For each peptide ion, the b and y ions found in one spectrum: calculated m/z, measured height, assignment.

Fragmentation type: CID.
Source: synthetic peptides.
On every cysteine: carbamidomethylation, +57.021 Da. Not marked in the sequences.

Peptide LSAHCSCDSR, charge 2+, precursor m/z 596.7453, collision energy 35
• 201.123 / 4 b2+
• 262.151 / 85 y2+
• 409.219 / 14 b4+
• 461.169 / 62 y7++
• 496.687 / 59 y8++
• 537.209 / 8 y4+
• 540.203 / 52 y9++
• 569.250 / 18 b5+
• 624.241 / 34 y5+
• 656.282 / 2 b6+
• 784.271 / 52 y6+
• 921.330 / 18 y7+
• 931.340 / 100 b8+
• 992.367 / 5 y8+
• 1018.372 / 2 b9+

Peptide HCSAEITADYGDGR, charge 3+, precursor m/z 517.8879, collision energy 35
• 175.119 / 3 y1+
• 232.140 / 5 y2+
• 284.130 / 6 y5++
• 341.643 / 5 y6++
• 347.167 / 10 y3+
• 349.650 / 9 b6++
• 377.162 / 11 y7++
• 385.129 / 2 b3+
• 400.174 / 57 b7++
• 404.189 / 83 y4+
• 427.686 / 33 y8++
• 435.692 / 33 b8++
• 456.166 / 5 b4+
• 484.228 / 13 y9++
• 493.206 / 48 b9++
• 548.749 / 3 y10++
• 567.252 / 33 y5+
• 574.737 / 100 b10++
• 584.267 / 2 y11++
• 585.209 / 14 b5+
• 603.248 / 21 b11++
• 660.762 / 5 b12++
• 682.279 / 67 y6+
• 689.272 / 2 b13++
• 698.293 / 28 b6+
• 753.316 / 27 y7+
• 799.340 / 12 b7+
• 854.364 / 6 y8+
• 870.377 / 4 b8+
• 985.404 / 17 b9+

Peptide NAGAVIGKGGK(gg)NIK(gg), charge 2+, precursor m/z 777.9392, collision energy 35
• 243.109 / 9 b3+
• 261.156 / 32 y1+
• 314.146 / 22 b4+
• 374.240 / 16 y2+
• 384.722 / 3 b9++
• 413.214 / 20 b5+
• 488.283 / 17 y3+
• 515.294 / 2 y8++
• 526.298 / 15 b6+
• 571.836 / 5 y9++
• 583.320 / 5 b7+
• 591.323 / 1 b12++
• 621.370 / 12 y10++
• 647.865 / 11 b13++
• 656.888 / 20 y11++
• 685.399 / 36 y12++
• 711.415 / 12 b8+
• 720.918 / 100 y13++
• 730.421 / 7 y4+
• 768.436 / 42 b9+
• 787.442 / 5 y5+
• 825.458 / 9 b10+
• 844.464 / 44 y6+
• 972.559 / 19 y7+
• 1029.580 / 91 y8+
• 1067.596 / 25 b11+
• 1142.664 / 57 y9+
• 1181.639 / 21 b12+
• 1241.732 / 15 y10+
• 1294.723 / 61 b13+
• 1312.770 / 3 y11+
• 1369.791 / 1 y12+

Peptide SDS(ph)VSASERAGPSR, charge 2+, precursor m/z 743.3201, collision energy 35
• 359.204 / 5 y3+
• 386.707 / 2 y7++
• 416.225 / 11 y4+
• 430.223 / 13 y8++
• 465.741 / 28 y9++
• 469.133 / 1 b4+
• 487.262 / 14 y5+
• 500.193 / 6 b9++
• 509.257 / 88 y10++
• 556.165 / 6 b5+
• 558.791 / 80 y11++
• 564.222 / 4 b11++
• 612.748 / 1 b12++
• 627.202 / 3 b6+
• 642.291 / 100 y12++
• 643.363 / 22 y6+
• 656.264 / 5 b13++
• 699.804 / 4 y13++
• 714.234 / 4 b7+
• 772.406 / 6 y7+
• 843.277 / 2 b8+
• 859.438 / 10 y8+
• 930.475 / 3 y9+
• 999.378 / 4 b9+
• 1017.507 / 2 y10+
• 1070.415 / 5 b10+
• 1127.437 / 4 b11+
• 1311.521 / 2 b13+

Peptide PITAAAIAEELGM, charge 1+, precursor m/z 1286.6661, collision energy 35
• 454.266 / 3 b5+
• 525.303 / 14 b6+
• 578.249 / 1 y5+
• 638.387 / 23 b7+
• 709.424 / 18 b8+
• 762.370 / 4 y7+
• 833.407 / 3 y8+
• 838.467 / 23 b9+
• 904.444 / 2 y9+
• 967.509 / 86 b10+
• 1080.594 / 100 b11+
• 1137.615 / 89 b12+

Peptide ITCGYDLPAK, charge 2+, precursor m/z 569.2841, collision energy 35
• 215.139 / 17 b2+
• 218.150 / 2 y2+
• 315.203 / 23 y3+
• 375.170 / 4 b3+
• 428.287 / 19 y4+
• 432.191 / 4 b4+
• 462.218 / 100 y8++
• 512.742 / 37 y9++
• 543.314 / 14 y5+
• 595.254 / 4 b5+
• 706.377 / 11 y6+
• 710.281 / 12 b6+
• 763.398 / 48 y7+
• 823.365 / 15 b7+
• 923.429 / 87 y8+
• 991.455 / 2 b9+
• 1024.477 / 11 y9+

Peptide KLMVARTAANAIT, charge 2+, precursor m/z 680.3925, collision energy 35
• 472.295 / 2 b4+
• 528.803 / 5 b10++
• 543.332 / 1 b5+
• 564.321 / 35 b11++
• 620.863 / 100 b12++
• 699.433 / 2 b6+
• 800.481 / 2 b7+
• 817.453 / 1 y8+
• 871.518 / 3 b8+
• 888.490 / 3 y9+
• 942.555 / 3 b9+
• 987.558 / 2 y10+
• 1056.598 / 1 b10+
• 1118.599 / 4 y11+
• 1127.635 / 4 b11+
• 1231.683 / 3 y12+

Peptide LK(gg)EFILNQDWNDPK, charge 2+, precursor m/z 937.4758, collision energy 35
• 356.229 / 12 b2+
• 359.193 / 3 y3+
• 473.235 / 6 y4+
• 485.272 / 19 b3+
• 632.340 / 17 b4+
• 659.315 / 25 y5+
• 695.344 / 1 y11++
• 701.362 / 1 b10++
• 745.424 / 41 b5+
• 759.865 / 1 y12++
• 774.342 / 24 y6+
• 815.897 / 4 b12++
• 858.508 / 46 b6+
• 864.423 / 2 b13++
• 880.934 / 14 y13++
• 902.400 / 18 y7+
• 972.551 / 10 b7+
• 1016.443 / 59 y8+
• 1100.610 / 12 b8+
• 1129.527 / 78 y9+
• 1215.637 / 18 b9+
• 1242.611 / 26 y10+
• 1389.680 / 26 y11+
• 1401.716 / 9 b10+
• 1515.759 / 8 b11+
• 1518.722 / 36 y12+
• 1630.786 / 100 b12+

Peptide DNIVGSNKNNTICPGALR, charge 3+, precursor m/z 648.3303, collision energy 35
• 230.077 / 18 b2+
• 257.161 / 5 y5++
• 288.203 / 5 y2+
• 337.176 / 19 y6++
• 343.161 / 34 b3+
• 359.240 / 5 y3+
• 393.718 / 6 y7++
• 414.714 / 5 b8++
• 416.262 / 7 y4+
• 442.230 / 27 b4+
• 444.242 / 6 y8++
• 471.736 / 8 b9++
• 499.251 / 11 b5+
• 501.263 / 8 y9++
• 513.314 / 57 y5+
• 528.757 / 12 b10++
• 558.285 / 6 y10++
• 579.281 / 28 b11++
• 586.283 / 5 b6+
• 622.332 / 18 y11++
• 635.823 / 98 b12++
• 673.345 / 100 y6+
• 679.354 / 10 y12++
• 700.326 / 11 b7+
• 715.838 / 30 b13++
• 722.870 / 11 y13++
• 751.381 / 41 y14++
• 764.365 / 5 b14++
• 786.429 / 35 y7+
• 792.875 / 17 b15++
• 800.915 / 83 y15++
• 828.421 / 10 b8+
• 857.457 / 14 y16++
• 884.936 / 9 b17++
• 887.477 / 4 y8+
• 942.464 / 4 b9+
• 1001.520 / 2 y9+
• 1056.507 / 2 b10+
• 1115.563 / 1 y10+
• 1157.555 / 6 b11+
• 1270.639 / 6 b12+
• 1430.669 / 3 b13+

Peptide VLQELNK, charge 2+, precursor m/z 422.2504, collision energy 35
• 147.113 / 1 y1+
• 213.160 / 27 b2+
• 261.156 / 4 y2+
• 316.174 / 7 y5++
• 341.218 / 7 b3+
• 372.716 / 4 y6++
• 374.240 / 4 y3+
• 470.261 / 3 b4+
• 503.282 / 16 y4+
• 583.345 / 4 b5+
• 631.341 / 100 y5+
• 697.388 / 3 b6+
• 744.425 / 7 y6+